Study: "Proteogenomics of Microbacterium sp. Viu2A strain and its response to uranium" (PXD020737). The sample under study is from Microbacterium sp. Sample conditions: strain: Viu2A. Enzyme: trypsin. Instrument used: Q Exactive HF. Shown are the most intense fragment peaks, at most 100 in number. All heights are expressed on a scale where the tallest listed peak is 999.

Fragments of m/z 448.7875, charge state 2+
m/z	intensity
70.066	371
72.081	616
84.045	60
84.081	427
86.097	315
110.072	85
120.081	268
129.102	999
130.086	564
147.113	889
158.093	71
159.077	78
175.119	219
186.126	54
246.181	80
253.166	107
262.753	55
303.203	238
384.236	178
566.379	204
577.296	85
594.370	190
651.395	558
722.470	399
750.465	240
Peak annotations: 70.07: Imm-P, 72.08: Imm-V, 84.08: Imm-K-NH3, 86.10: Imm-L/I, 129.10: y1-H2O+, 130.09: y1-NH3+, 147.11: y1+, 246.18: y2+, 253.17: b2-NH3+, 303.20: y3+, 384.24: b3+, 566.38: a5+, 594.37: b5+, 651.40: b6+, 722.47: a7+, 750.47: b7+
Likeliest peptide: IRNPIGVK (confident, 99%)
Modified residues: none
Monoisotopic mass: 895.5603 Da
Precursor error: +0.1 ppm
Share of listed intensity explained: 87%
Backbone bonds with an ion: 4 of 7
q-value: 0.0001